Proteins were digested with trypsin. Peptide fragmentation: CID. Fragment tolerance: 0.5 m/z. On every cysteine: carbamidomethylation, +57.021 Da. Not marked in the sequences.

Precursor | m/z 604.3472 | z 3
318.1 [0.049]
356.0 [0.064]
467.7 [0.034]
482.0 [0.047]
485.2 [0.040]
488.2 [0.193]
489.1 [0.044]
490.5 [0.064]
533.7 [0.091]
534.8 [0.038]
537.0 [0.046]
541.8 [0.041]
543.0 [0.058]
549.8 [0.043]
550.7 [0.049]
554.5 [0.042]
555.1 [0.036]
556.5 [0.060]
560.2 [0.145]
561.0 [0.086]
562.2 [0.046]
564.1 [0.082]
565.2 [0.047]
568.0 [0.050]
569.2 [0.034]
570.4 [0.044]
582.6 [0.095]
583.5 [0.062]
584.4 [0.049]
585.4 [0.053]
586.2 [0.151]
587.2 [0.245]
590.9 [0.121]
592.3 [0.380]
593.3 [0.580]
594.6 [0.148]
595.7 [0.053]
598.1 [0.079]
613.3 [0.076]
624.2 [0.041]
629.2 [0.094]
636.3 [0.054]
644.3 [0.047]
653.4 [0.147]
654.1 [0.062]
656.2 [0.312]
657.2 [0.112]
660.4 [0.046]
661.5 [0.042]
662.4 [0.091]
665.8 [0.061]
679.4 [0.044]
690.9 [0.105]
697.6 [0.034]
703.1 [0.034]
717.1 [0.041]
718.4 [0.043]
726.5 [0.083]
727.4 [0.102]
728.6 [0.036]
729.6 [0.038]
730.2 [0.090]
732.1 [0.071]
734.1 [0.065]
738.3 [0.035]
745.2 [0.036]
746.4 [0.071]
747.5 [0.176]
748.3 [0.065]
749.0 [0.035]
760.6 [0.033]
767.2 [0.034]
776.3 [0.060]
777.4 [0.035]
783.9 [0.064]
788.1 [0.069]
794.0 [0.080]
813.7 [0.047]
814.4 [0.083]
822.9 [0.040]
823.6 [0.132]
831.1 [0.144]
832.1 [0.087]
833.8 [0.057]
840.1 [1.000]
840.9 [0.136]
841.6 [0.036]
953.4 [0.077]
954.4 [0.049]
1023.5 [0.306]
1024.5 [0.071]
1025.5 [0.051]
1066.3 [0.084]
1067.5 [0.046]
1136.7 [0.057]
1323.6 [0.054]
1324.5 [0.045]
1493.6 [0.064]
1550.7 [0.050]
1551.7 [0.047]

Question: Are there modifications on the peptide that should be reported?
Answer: Nope.

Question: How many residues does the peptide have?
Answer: The peptide has 18 residues.

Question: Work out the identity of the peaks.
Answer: y3 at 318.1 | y5 at 488.2 | y5 M+1 at 489.1 | b10++ at 533.7 | b5 at 543.0 | b13-H2O++ at 653.4 | b6 at 656.2 | b6 M+1 at 657.2 | b13++ at 662.4 | y8-H2O at 727.4 | y8-H2O M+1 at 728.6 | y8 at 745.2 | b15++ at 747.5 | y16++ at 814.4 | b17-H2O++ at 831.1 | b17++ at 840.1 | b9 at 953.4 | b9 M+1 at 954.4 | b10 at 1066.3 | b10 M+1 at 1067.5 | b13 at 1323.6 | b13 M+1 at 1324.5 | b16 at 1550.7 | b16 M+1 at 1551.7

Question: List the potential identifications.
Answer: AITQELPSLLGSIGLGKN
Estimated confidence: 99%

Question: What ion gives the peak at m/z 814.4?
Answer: m/z: 814.4 | Ion: y16++ | Description: the last 16 residues (TQELPSLLGSIGLGKN), charge 2+

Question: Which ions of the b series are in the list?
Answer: b5, b6, b9, b10, b13, b15, b16 and b17.

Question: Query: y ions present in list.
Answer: y3, y5, y8 and y16.

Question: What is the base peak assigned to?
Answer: The peak at m/z 840.1 is the ion b17++, which here means the first 17 residues (AITQELPSLLGSIGLGK), charge 2+.